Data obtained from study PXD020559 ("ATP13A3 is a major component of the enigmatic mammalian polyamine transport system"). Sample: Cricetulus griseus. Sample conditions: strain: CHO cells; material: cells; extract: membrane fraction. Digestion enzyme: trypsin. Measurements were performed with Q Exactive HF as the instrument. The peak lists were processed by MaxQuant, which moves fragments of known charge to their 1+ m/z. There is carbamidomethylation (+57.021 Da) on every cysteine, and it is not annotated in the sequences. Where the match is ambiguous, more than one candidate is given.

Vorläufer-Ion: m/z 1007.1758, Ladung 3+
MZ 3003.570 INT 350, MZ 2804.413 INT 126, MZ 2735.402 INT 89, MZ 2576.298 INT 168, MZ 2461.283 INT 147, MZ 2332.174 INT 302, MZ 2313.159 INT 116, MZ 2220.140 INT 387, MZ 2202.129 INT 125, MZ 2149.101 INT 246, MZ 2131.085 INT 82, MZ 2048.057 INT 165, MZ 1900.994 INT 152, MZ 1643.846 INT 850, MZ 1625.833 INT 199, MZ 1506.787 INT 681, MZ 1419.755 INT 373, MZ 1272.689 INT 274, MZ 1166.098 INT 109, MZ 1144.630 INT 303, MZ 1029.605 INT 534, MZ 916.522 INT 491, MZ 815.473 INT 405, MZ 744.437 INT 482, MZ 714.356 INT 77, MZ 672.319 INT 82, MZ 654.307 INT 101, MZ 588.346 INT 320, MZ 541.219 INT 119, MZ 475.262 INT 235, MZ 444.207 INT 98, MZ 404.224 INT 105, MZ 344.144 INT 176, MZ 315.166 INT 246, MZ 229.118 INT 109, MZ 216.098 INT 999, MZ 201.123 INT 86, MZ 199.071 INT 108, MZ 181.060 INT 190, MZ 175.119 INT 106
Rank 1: SQVEDLQATFSGIHSFQDLTAGVLAQTR
Estimated probability: 99%
PTMs: none
Calculated mass: 3018.5047 Da
Explained intensity: 89%
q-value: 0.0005
Observed mass: 3018.506 Da
Assigned peaks: 175.119 [y1]; 404.224 [y3]; 475.262 [y4]; 588.346 [y5]; 744.437 [y7]; 815.473 [y8]; 916.522 [y9]; 1029.605 [y10]; 1144.630 [y11]; 1272.689 [y12]; 1419.755 [y13]; 1506.787 [y14]; 1643.846 [y15]; 1900.994 [y18]; 2048.057 [y19]; 2149.101 [y20]; 2220.140 [y21]; 2461.283 [y23]; 2576.298 [y24]; 2804.413 [y26]; 216.098 [b2]; 315.166 [b3]; 444.207 [b4]; 672.319 [b6]; 1625.833 [y15-H2O]; 2131.085 [y20-H2O]; 2202.129 [y21-H2O]; 1166.098 [y22-NH3++]; 199.071 [b2-NH3]; 541.219 [b5-H2O]; 654.307 [b6-H2O]; 201.123 [internal VE-CO]; 229.118 [internal VE]; 344.144 [internal VED]